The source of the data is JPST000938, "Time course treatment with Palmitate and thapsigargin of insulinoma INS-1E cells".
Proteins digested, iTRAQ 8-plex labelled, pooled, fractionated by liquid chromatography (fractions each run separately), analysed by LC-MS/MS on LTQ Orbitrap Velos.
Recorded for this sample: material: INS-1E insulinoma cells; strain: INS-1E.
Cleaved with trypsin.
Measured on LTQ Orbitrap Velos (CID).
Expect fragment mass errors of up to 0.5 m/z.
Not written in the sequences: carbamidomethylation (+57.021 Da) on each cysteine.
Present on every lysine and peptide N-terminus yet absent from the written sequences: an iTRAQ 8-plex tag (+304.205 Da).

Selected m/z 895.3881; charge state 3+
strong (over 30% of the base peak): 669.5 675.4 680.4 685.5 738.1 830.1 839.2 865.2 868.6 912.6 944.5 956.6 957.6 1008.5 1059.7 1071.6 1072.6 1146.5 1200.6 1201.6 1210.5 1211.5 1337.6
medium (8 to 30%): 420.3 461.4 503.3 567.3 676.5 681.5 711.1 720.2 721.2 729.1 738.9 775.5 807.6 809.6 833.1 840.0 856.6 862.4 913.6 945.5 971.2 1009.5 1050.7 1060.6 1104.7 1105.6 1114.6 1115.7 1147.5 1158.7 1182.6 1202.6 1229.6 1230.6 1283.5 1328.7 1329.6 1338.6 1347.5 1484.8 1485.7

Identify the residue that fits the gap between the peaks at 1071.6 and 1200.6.
Here the gap is 129.0, a match for glutamate (E) with its residue mass of 129.0.

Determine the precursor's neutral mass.
2683.142 Da = 3 × (m/z − 1.00728).

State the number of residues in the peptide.
19 residues long.

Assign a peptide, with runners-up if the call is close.
M[Oxidation]DYYDSDHHEDFEFISGTR, 0.99

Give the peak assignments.
ion	m/z
y4	420.3
y6	680.4
y7	809.6
y8	956.6
y9	1071.6
y10	1200.6
y11	1337.6
y11(2+)	669.5
y12(2+)	738.1
y14(2+)	839.2
y17(2+)	1059.7
b2	567.3
b5	1008.5
b7	1210.5
b8	1347.5
b9	1484.8
b10(2+)	807.6
b11(2+)	865.2
b8-H2O	1329.6
a7 or y10-H2O	1182.6
y6 isotope	681.5
y8 isotope	957.6
b5 isotope	1009.5
y9 isotope	1072.6
y10 isotope	1201.6
b7 isotope	1211.5
y11 isotope	1338.6
b9 isotope	1485.7

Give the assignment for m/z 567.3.
m/z 567.3 is b2: the first 2 residues (MD), charge 1+.

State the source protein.
Bifunctional 3'-phosphoadenosine 5'-phosphosulfate synthase 1 (Papss1, A0A0G2K0L0, Rattus norvegicus), residues 572 to 590; it is shared, with other genes numbering 1.